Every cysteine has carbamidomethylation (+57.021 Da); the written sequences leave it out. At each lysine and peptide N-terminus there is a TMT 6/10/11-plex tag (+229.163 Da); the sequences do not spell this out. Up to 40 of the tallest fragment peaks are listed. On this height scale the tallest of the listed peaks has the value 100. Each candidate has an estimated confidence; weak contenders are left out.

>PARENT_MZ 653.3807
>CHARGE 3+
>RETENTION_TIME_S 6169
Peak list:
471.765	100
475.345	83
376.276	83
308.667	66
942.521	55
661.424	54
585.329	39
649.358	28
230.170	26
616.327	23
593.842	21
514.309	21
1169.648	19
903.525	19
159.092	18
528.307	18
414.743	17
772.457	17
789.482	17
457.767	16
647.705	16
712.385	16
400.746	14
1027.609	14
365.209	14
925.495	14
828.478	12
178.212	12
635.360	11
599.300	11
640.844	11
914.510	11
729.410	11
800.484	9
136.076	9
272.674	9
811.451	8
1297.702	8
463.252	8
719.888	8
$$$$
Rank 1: RDDLVNINQWVK, 99%
Formula: C82[13C]8H146N22[15N]2O24
Precursor mass error: +2.6 ppm
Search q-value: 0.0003
Peak identities: {"376.276": "y1", "475.345": "y2", "661.424": "y3", "789.482": "y4", "903.525": "y5", "616.327": "b3", "308.667": "b3^2", "729.410": "b4", "365.209": "b4^2", "828.478": "b5", "414.743": "b5^2", "942.521": "b6", "471.765": "b6^2", "528.307": "b7^2", "1169.648": "b8", "585.329": "b8^2", "1297.702": "b9", "649.358": "b9^2", "772.457": "y4-NH3", "599.300": "b3-NH3", "712.385": "b4-NH3", "811.451": "b5-NH3", "925.495": "b6-NH3", "463.252": "b6-NH3^2", "640.844": "b9-NH3^2", "800.484": "a5", "647.705": "precursor-NH3^3", "159.092": "immonium W", "230.170": "cleaved tag"}

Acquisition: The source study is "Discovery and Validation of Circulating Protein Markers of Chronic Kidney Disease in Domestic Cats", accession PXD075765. The sample was taken from Felis catus. Proteolytic enzyme: trypsin. Recorded on Orbitrap Fusion Lumos.